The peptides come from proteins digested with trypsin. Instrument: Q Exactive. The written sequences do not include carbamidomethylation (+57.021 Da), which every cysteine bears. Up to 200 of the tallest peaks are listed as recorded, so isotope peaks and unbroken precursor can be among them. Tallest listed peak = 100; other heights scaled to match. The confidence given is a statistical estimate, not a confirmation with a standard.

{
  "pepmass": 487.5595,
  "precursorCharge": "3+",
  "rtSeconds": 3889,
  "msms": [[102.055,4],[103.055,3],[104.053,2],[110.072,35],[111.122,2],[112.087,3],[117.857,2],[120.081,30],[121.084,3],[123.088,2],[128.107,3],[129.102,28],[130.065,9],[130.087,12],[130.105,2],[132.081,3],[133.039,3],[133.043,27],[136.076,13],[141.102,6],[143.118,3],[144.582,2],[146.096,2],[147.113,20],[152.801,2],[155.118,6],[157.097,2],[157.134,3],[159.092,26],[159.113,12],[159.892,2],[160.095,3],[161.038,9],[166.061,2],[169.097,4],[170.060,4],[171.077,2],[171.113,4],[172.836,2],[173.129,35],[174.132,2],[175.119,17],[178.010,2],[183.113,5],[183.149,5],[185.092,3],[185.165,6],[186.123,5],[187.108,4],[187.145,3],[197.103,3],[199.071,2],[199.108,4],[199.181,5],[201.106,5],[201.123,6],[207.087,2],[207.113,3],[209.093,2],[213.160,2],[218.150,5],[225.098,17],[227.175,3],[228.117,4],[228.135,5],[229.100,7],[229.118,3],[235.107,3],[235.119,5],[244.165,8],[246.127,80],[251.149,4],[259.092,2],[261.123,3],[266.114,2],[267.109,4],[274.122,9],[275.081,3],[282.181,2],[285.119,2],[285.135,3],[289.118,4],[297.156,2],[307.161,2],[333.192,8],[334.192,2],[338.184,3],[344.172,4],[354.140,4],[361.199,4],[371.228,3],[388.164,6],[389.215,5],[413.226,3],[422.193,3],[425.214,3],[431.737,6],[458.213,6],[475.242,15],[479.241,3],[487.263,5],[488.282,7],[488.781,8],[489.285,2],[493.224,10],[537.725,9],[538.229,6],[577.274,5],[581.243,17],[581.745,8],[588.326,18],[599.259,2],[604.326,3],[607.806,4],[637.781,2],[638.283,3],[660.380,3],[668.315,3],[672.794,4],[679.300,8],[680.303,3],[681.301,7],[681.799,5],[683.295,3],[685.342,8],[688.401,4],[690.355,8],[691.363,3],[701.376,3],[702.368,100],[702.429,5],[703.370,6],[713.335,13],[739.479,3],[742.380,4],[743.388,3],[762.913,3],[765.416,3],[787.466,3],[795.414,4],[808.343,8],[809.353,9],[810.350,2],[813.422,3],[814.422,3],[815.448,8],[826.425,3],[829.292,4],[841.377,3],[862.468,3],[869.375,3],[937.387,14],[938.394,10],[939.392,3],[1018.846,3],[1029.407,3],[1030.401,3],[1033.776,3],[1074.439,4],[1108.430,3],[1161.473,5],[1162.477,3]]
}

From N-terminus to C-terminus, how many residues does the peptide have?
Residues: 11.

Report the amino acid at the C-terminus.
K (lysine).

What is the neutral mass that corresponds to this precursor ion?
1459.657 Da, which is the difference m/z − 1.00728 multiplied by 3.

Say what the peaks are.
147.113 (y1 +K); 333.192 (y2 +W); 493.224 (y3 +C); 679.300 (y4 +W); 808.343 (y5 +E); 937.387 (y6 +E); 1074.439 (y7 +H); 537.725 (y7²⁺); 1161.473 (y8 +S); 581.243 (y8²⁺); 637.781 (y9²⁺ +I); 681.301 (y10²⁺ +S); 187.108 (b2 +VS); 129.102 (y1-H2O); 130.087 (y1-NH3); 672.794 (y10-NH3²⁺); 169.097 (b2-H2O); 282.181 (b3-H2O); 159.113 (a2); 338.184 (int ISH); 354.140 (int SHE); 425.214 (int SISH); 102.055 (Imm-E); 110.072 (Imm-H); 133.043 (Imm-C(cam)); 159.092 (Imm-W); 130.105 (y1-H2O 13C); 160.095 (Imm-W 13C); 334.192 (y2 13C); 538.229 (y7²⁺ 13C); 581.745 (y8²⁺ 13C); 638.283 (y9²⁺ 13C); 680.303 (y4 13C); 681.799 (y10²⁺ 13C); 938.394 (y6 13C); 939.392 (y6 13C2); 1162.477 (y8 13C)

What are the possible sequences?
VSISHEEWCWK (high, 99%)